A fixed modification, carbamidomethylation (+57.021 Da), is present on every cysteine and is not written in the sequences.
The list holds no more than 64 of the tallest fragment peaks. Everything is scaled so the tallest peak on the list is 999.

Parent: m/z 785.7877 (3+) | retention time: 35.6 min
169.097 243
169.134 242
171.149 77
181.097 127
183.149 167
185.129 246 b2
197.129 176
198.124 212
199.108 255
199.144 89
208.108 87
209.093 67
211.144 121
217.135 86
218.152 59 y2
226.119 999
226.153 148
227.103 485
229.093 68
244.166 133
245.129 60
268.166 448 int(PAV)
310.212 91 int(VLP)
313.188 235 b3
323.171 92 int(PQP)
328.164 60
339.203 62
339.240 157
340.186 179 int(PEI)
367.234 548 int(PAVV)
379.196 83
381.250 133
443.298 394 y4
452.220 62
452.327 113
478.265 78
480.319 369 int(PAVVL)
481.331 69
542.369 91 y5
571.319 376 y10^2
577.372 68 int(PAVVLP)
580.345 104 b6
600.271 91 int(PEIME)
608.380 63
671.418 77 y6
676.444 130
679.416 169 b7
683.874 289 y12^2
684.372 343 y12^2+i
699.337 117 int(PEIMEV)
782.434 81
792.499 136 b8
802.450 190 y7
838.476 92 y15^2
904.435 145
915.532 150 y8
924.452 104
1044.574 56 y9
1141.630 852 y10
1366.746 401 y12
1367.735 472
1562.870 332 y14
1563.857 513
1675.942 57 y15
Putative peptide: LAQPAVVLPVPQPEIMEVPKAK as its M+1 isotope
P(correct): 90%
Also possible: -
Mods: none
Molecular formula: C109H184N26O29S
Intensity explained: 52%
Backbone bonds with an ion: 14 of 21
Observed mass: 2354.341 Da (M+1 peak)
Order taken from the database: L1-A2, P4-V6, P9-V10, P11-Q12, P19-K20, A21-K22

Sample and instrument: The sample material stems from Homo sapiens. Sample details: material: breast milk. The experiment used HCD for fragmentation.